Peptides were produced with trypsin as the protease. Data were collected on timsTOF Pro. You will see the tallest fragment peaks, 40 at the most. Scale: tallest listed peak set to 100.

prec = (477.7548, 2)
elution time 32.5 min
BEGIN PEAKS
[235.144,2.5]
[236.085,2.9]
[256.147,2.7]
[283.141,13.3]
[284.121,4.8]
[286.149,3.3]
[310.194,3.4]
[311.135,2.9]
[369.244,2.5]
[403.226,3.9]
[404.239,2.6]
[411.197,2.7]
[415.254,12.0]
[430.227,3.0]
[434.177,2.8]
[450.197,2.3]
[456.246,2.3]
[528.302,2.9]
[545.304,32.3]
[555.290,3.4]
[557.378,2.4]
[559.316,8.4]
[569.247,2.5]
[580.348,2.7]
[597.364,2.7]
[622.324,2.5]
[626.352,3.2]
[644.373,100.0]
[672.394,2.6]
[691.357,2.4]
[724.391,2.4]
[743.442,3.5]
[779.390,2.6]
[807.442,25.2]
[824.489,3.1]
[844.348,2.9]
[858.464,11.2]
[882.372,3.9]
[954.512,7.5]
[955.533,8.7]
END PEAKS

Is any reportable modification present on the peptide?
No reportable modification.

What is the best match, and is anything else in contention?
FYVELQR (fairly confident)

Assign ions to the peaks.
283.141: a2; 286.149: y2-NH3; 311.135: b2; 545.304: y4; 626.352: y5-H2O; 644.373: y5; 807.442: y6